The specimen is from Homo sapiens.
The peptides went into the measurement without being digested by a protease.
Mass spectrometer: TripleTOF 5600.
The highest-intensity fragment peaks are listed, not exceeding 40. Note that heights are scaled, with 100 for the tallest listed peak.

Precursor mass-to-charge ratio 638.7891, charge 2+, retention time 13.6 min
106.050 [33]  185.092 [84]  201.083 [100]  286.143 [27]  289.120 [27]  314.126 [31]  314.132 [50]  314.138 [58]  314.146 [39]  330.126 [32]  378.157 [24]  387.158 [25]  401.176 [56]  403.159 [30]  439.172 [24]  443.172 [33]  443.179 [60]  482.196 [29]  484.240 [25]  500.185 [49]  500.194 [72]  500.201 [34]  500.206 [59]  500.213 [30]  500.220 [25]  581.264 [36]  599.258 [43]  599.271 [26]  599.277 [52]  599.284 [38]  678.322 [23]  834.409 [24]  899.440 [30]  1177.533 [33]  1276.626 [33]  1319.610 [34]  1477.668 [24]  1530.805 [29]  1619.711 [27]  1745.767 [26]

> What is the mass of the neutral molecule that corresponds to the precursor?
1275.564 Da. Working: subtract the proton mass 1.00728 from the m/z, then multiply by 2.

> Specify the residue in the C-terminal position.
S = serine.

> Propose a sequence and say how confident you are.
(+42.01)-AAEEGVASAASAGGS
P(correct): 99%

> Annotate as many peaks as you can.
y1 +S at 106.050 | y5 at 378.157 | y11 at 834.409 | b2 +(+42.01)-AA at 185.092 | b3 +E at 314.132 | b4 +E at 443.179 | b5 +G at 500.201 | b6 +V at 599.271 | b5-H2O at 482.196 | b6-H2O at 581.264 | a3 at 286.143

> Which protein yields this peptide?
Spatacsin (SPG11, Q96JI7), residues 2 to 16.

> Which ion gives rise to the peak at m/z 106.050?
That peak, m/z 106.050, is y1: the last residue (S), charge 1+.

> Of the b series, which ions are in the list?
b2, b3, b4, b5 and b6.

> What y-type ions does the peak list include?
y1, y5 and y11.